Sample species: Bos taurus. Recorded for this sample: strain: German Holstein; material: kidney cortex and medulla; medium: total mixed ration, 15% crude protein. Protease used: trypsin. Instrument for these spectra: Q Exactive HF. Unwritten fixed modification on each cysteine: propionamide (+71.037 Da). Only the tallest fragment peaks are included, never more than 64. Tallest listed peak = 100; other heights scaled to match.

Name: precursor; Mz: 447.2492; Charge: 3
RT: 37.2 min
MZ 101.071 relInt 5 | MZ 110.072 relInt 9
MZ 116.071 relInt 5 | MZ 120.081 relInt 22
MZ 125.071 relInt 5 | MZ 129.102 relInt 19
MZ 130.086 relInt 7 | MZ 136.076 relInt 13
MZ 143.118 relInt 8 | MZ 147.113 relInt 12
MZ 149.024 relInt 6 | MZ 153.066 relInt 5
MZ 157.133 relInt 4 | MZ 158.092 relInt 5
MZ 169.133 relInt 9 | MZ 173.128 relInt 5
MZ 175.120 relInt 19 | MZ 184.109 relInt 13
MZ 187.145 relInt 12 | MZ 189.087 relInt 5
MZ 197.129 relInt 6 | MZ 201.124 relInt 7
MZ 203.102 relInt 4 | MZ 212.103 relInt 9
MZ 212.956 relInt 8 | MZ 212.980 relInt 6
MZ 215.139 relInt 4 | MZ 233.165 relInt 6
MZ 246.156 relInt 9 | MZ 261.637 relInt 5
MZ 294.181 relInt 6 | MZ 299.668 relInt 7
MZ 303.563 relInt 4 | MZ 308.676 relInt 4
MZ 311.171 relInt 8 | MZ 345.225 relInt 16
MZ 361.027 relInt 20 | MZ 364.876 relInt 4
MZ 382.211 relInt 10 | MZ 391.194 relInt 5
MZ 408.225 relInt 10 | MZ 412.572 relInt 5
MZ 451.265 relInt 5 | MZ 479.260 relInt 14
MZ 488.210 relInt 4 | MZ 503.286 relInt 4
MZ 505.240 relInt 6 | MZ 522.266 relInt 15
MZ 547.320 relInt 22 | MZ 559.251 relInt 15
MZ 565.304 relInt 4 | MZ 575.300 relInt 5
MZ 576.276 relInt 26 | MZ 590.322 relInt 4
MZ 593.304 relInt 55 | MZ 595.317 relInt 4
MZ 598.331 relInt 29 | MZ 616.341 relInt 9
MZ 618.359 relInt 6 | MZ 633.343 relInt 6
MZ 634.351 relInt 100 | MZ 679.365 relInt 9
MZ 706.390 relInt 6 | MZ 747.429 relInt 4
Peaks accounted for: y1 +R = 175.120, y2 +A = 246.156, y3 +V = 345.225, y5 +TT = 547.320, y6 +S = 634.351, y7 +I = 747.429, b2 +NP = 212.103, b4 +PV = 408.225, b5 +N = 522.266, b6 +A = 593.304, b7 +I = 706.390, y1-NH3 = 158.092, y6-H2O = 616.341, y6-H2O²⁺ = 308.676, b4-NH3 = 391.194, b5-NH3 = 505.240, b6-H2O = 575.300, b6-NH3 = 576.276, a2 = 184.109, internal PV-CO = 169.133, internal IS-CO = 173.128, internal ST = 189.087, internal PV = 197.129, internal IS = 201.124, internal TT = 203.102, internal PPV = 294.181, internal PVN = 311.171, internal PVNA = 382.211, internal PPVNA = 479.260
Peptide call: NPPVNAISTTVAR (near certain)
PTMs: none | Precursor error: +0.2 ppm | Explained intensity: 59% | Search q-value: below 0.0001 | Protein match: Peroxisomal bifunctional enzyme (EHHADH, A0AAA9SND8) | Precursor neutral mass: 1338.726 Da | Residues the ladder does not order: N1-P2, P3-V4